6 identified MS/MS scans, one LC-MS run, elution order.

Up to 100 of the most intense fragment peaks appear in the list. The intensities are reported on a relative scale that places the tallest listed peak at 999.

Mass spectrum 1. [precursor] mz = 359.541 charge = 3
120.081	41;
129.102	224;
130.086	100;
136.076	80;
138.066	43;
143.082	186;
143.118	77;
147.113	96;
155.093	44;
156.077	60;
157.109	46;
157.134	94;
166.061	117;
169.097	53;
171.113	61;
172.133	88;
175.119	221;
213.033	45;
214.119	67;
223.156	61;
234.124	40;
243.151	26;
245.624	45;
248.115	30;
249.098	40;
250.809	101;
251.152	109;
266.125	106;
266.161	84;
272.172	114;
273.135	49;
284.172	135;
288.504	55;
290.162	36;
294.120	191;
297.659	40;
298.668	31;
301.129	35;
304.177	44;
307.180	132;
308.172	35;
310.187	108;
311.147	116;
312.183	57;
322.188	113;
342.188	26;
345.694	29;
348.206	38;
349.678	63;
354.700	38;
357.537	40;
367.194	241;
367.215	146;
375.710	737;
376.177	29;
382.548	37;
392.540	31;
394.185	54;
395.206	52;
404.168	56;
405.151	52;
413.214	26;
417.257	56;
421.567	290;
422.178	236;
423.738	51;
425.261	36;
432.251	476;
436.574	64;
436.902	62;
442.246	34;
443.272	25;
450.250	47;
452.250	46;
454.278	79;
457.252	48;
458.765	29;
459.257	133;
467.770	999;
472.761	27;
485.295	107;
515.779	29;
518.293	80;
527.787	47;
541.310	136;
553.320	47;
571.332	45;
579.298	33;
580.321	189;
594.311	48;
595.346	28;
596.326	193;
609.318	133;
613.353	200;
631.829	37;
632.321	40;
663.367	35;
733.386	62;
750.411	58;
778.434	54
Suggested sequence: [+43.0058]-VALHQGRPR, 99%
From protein: Pre-mRNA-splicing factor SYF1 (XAB2, Q9HCS7); Observed mass: 1075.601 Da; Order not fixed by the main ion series: G6-R7
Fragment ions:
  143.082 b_1
  157.109 y_1-H2O
  175.119 y_1
  214.119 b_2
  223.156 int. LH-CO
  243.151 y_4²⁺
  250.809 y_6³⁺
  251.152 int. LH
  266.125 int. HQ
  272.172 y_2
  288.504 y_7³⁺
  298.668 y_5-NH3²⁺
  307.180 y_5²⁺
  312.183 y_8³⁺
  322.188 int. ALH
  342.188 int. QGR
  367.194 y_6-NH3²⁺
  375.710 y_6²⁺
  423.738 y_7-NH3²⁺
  432.251 y_7²⁺
  450.250 int. ALHQ
  459.257 y_8-NH3²⁺
  467.770 y_8²⁺
  485.295 y_4
  596.326 y_5-NH3
  613.353 y_5
  632.321 b_6-NH3
  733.386 y_6-NH3
  750.411 y_6

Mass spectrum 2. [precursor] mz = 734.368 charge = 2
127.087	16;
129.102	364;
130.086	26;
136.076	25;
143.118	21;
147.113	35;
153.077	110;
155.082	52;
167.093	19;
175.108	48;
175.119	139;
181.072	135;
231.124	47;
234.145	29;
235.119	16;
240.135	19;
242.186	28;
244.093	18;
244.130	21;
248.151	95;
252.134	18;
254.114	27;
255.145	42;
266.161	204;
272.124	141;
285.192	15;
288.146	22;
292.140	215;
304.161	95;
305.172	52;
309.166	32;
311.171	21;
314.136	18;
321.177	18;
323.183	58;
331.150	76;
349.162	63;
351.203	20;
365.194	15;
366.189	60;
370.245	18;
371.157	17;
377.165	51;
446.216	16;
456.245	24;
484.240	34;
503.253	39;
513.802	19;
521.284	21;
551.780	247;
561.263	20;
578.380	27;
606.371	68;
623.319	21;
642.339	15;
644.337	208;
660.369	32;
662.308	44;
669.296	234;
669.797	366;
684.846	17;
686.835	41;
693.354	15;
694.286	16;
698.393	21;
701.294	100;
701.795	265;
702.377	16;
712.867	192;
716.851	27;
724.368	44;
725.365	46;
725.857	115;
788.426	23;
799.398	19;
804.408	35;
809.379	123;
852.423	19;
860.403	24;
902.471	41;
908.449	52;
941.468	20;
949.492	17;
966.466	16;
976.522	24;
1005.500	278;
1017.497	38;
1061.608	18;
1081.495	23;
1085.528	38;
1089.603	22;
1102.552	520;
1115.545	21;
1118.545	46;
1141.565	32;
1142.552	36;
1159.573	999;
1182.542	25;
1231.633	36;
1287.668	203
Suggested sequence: [+43.0058]-HKGPPVFTQEER, 99%
From protein: Ethanolamine-phosphate cytidylyltransferase (PCYT2, Q99447); Observed mass: 1466.721 Da; Order not fixed by the main ion series: Q9-E10
Fragment ions:
  127.087 int. GP-CO
  153.077 a_1
  155.082 int. GP
  175.119 y_1
  181.072 b_1
  252.134 int. GPP
  292.140 b_2-NH3
  304.161 y_2
  309.166 b_2
  321.177 b_6-H2O²⁺
  349.162 b_3-NH3
  351.203 int. GPPV
  366.189 b_3
  446.216 b_4-NH3
  503.253 y_8²⁺
  551.780 y_9²⁺
  561.263 y_4
  642.339 b_6-NH3
  644.337 y_11²⁺
  662.308 y_5
  725.365 precursor-H2O²⁺
  725.857 precursor-NH3²⁺
  788.426 b_7-H2O
  809.379 y_6
  908.449 y_7
  1005.500 y_8
  1085.528 y_9-NH3
  1102.552 y_9
  1141.565 y_10-H2O
  1142.552 y_10-NH3
  1159.573 y_10
  1287.668 y_11

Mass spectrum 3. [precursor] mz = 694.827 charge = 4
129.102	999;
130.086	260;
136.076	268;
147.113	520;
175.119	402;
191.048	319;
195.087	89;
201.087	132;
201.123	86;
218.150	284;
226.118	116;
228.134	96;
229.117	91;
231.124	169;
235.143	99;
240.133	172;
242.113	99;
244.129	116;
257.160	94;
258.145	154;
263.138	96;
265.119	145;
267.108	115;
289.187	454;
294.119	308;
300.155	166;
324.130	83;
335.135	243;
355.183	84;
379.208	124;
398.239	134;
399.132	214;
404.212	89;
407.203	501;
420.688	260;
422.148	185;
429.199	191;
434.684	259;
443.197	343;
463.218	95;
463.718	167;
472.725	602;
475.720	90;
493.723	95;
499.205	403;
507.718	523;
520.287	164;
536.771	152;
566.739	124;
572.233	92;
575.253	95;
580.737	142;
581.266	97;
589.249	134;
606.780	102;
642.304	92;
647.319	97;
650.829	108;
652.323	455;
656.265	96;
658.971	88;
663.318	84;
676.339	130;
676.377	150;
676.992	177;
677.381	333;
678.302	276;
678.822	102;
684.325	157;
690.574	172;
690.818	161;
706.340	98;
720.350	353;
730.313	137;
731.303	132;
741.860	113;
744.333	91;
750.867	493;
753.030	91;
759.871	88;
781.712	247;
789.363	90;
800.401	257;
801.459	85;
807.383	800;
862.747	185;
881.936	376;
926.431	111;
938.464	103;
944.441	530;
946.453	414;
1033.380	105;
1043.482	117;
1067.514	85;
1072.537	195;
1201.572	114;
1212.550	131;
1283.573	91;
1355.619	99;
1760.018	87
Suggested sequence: [+43.0058]-M[+15.9949]DKSAVGHEYVAEVEKHSSQTDAAK, 99%
From protein: Hematopoietic lineage cell-specific protein (HCLS1, P14317); Observed mass: 2775.279 Da; Order not fixed by the main ion series: D2-K3, S4-G7, A12-E13, S19-T21
Fragment ions:
  129.102 y_1-H2O
  130.086 y_1-NH3
  136.076 imm(Y)
  147.113 y_1
  191.048 b_1
  195.087 int. GH
  201.087 int. AE
  201.123 y_2-NH3
  218.150 y_2
  228.134 int. AVG
  229.117 int. EV
  235.143 int. YV-CO
  240.133 int. EK-H2O
  244.129 y_5-H2O²⁺
  258.145 int. EK
  263.138 int. YV
  267.108 int. HE
  289.187 y_3
  300.155 int. VAE
  324.130 int. GHE
  404.212 y_4
  429.199 int. AEVE
  434.684 b_8-NH3²⁺
  443.197 b_8²⁺
  463.218 int. EYVA
  463.718 y_9-H2O²⁺
  472.725 y_9²⁺
  499.205 b_9-NH3²⁺
  507.718 b_9²⁺
  536.771 y_10²⁺
  580.737 b_10-NH3²⁺
  589.249 b_10²⁺
  647.319 y_24⁴⁺
  650.829 y_12²⁺
  676.992 y_18³⁺
  678.822 precursor-CH4SO⁴⁺
  690.574 precursor-NH3⁴⁺
  706.340 y_13-H2O²⁺
  720.350 y_7
  730.313 b_7-H2O
  731.303 b_7-NH3
  741.860 y_14-H2O²⁺
  750.867 y_14²⁺
  781.712 y_22³⁺
  800.401 y_15²⁺
  807.383 y_8
  862.747 y_24³⁺
  881.936 y_16²⁺
  926.431 y_9-H2O
  944.441 y_9
  946.453 y_17²⁺
  1072.537 y_10
  1201.572 y_11

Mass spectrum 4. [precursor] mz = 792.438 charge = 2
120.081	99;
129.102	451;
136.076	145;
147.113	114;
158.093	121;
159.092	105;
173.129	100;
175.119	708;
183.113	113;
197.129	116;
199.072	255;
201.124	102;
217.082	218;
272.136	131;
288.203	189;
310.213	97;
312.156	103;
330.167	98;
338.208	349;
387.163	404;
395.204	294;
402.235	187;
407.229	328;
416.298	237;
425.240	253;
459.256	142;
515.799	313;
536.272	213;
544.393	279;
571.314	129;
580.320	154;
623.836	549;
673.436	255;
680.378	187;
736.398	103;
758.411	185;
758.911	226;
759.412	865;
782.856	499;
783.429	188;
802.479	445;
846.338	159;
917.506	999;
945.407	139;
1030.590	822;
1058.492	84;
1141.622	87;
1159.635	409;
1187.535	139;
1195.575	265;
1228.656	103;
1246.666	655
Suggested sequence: [-17.0265]-QLLSELDEEKKIR, 99%
From protein: SH3 domain-containing kinase-binding protein 1 (SH3KBP1, Q96B97); Observed mass: 1582.861 Da; Order not fixed by the main ion series: Q1-L2
Fragment ions:
  158.093 y_1-NH3
  173.129 int. LS-CO
  175.119 y_1
  183.113 int. LS-H2O
  197.129 a_2
  199.072 int. SE-H2O
  201.124 int. LS
  217.082 int. SE
  288.203 y_2
  310.213 a_3
  312.156 int. LSE-H2O
  330.167 int. LSE
  338.208 b_3
  407.229 b_4-H2O
  416.298 y_3
  425.240 b_4
  459.256 y_7²⁺
  515.799 y_8²⁺
  536.272 b_5-H2O
  544.393 y_4
  571.314 y_9-H2O²⁺
  580.320 y_9²⁺
  623.836 y_10²⁺
  673.436 y_5
  680.378 y_11²⁺
  783.429 precursor-H2O²⁺
  802.479 y_6
  917.506 y_7
  1030.590 y_8
  1141.622 y_9-H2O
  1159.635 y_9
  1228.656 y_10-H2O
  1246.666 y_10

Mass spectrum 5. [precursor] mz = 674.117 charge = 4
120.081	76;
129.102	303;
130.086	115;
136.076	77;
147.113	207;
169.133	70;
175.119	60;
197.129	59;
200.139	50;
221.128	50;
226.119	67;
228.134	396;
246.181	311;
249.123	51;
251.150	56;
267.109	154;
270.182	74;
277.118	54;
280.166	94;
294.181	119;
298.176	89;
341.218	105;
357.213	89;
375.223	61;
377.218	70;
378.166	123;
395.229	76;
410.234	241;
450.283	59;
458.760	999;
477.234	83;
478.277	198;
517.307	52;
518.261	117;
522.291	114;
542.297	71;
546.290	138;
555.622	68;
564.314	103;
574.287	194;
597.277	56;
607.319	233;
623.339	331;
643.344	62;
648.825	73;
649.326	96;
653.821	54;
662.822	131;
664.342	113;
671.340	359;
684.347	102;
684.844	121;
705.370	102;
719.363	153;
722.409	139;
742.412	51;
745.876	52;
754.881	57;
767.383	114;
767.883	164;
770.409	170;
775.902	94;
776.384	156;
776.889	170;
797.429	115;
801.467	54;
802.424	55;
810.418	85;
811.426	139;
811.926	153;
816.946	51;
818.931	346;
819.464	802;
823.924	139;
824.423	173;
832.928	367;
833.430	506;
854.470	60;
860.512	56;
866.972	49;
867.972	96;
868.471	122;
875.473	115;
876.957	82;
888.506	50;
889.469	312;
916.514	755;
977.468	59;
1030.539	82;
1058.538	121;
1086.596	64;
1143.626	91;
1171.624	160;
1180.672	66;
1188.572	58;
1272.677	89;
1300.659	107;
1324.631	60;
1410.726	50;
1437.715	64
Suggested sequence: [+43.0058]-ALLHEGPESPHRPSLIPPVTFEVK, 99%
From protein: Phosphatidylinositol 3,4,5-trisphosphate 5-phosphatase 1 (INPP5D, Q92835); Observed mass: 2692.439 Da; Order not fixed by the main ion series: A1-L2, P7-S9, P10-R12, P13-S14
Fragment ions:
  120.081 imm(F)
  129.102 y_1-H2O
  130.086 y_1-NH3
  147.113 y_1
  169.133 int. PV-CO
  197.129 int. PV
  200.139 a_2
  221.128 int. TF-CO
  228.134 b_2
  246.181 y_2
  249.123 int. TF
  251.150 int. LH
  267.109 int. HE
  277.118 int. FE
  280.166 int. PSL-H2O
  294.181 int. PPV
  298.176 int. PSL
  341.218 b_3
  357.213 y_3-H2O
  375.223 y_3
  378.166 int. TFE
  395.229 int. PPVT
  410.234 y_7²⁺
  450.283 a_4
  458.760 y_8²⁺
  477.234 int. VTFE
  478.277 b_4
  522.291 y_4
  542.297 int. PPVTF
  555.622 b_15³⁺
  574.287 int. PVTFE
  607.319 b_5
  623.339 y_5
  664.342 b_6
  671.340 int. PPVTFE
  684.347 b_12²⁺
  684.844 b_12²⁺ M+1
  722.409 y_6
  767.383 b_14-H2O²⁺
  767.883 b_14-H2O²⁺ M+1
  776.384 b_14²⁺
  776.889 b_14²⁺ M+1
  801.467 y_14-H2O²⁺
  819.464 y_7
  823.924 b_15-H2O²⁺
  824.423 b_15-NH3²⁺
  832.928 b_15²⁺
  833.430 b_15²⁺ M+1
  889.469 b_16²⁺
  916.514 y_8
  977.468 b_9

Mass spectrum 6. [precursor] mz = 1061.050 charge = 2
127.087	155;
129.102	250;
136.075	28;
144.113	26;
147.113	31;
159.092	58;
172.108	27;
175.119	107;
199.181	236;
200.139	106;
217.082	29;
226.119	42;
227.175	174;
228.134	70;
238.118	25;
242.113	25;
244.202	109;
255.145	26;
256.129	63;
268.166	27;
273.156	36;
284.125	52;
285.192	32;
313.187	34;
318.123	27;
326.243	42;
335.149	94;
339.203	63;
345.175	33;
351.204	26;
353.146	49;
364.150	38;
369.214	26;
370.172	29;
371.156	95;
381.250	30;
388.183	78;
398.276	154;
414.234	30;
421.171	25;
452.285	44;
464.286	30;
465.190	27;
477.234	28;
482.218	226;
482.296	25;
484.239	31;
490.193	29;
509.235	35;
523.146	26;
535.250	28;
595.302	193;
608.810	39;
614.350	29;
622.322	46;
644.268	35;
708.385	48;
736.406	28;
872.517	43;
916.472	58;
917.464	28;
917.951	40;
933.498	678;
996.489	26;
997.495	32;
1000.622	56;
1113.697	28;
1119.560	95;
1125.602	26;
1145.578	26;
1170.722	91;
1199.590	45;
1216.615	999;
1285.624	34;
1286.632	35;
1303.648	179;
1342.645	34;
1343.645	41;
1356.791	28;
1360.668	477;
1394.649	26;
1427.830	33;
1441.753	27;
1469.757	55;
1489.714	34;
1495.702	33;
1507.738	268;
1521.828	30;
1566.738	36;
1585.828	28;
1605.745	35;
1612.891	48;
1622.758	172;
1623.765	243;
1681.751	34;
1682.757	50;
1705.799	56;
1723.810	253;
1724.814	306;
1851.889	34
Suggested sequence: [+43.0058]-IIKTDFGSPGEPQIIFC[+57.0215]R, 90%; or IIK[+43.0058]TDFGSPGEPQIIFC[+57.0215]R, 10%
From protein: Receptor-type tyrosine-protein phosphatase C (PTPRC, P08575); Observed mass: 2120.085 Da; Order not fixed by the main ion series: I1-K3, G10-E11, P12-Q13
Fragment ions (best match):
  129.102 a_1
  175.119 y_1
  199.181 int. II-CO
  217.082 int. TD
  226.119 int. PQ
  227.175 int. II
  242.113 int. GSP
  284.125 int. PGE
  318.123 y_2-NH3
  335.149 y_2
  339.203 int. PQI
  345.175 int. KTD
  364.150 int. TDF
  371.156 int. SPGE
  381.250 b_3-NH3
  398.276 b_3
  421.171 int. TDFG
  452.285 int. PQII
  465.190 y_3-NH3
  482.218 y_3
  482.296 b_4-NH3
  509.235 int. PGEPQ
  595.302 y_4
  608.810 y_10²⁺
  614.350 b_5
  622.322 int. PGEPQI
  708.385 y_5
  916.472 y_7-NH3
  917.951 y_16-NH3²⁺
  933.498 y_7
  1119.560 y_9
  1199.590 y_10-NH3
  1216.615 y_10
  1303.648 y_11
  1342.645 y_12-H2O
  1343.645 y_12-NH3
  1360.668 y_12
  1489.714 y_13-H2O
  1507.738 y_13
  1605.745 y_14-NH3
  1622.758 y_14
  1623.765 y_14 M+1
  1705.799 y_15-H2O
  1723.810 y_15
  1724.814 y_15 M+1

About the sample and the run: Organism(s): Homo sapiens. Experimental condition: clinical group: histologically normal; time: adult; material: natural killer cells; extract: basic reversed-phase peptide fractionation; method: basic reversed-phase fractionation, LTQ Orbitrap Elite; fraction: 23. Peptides were generated by digestion with trypsin. MS2 fragmentation method: HCD.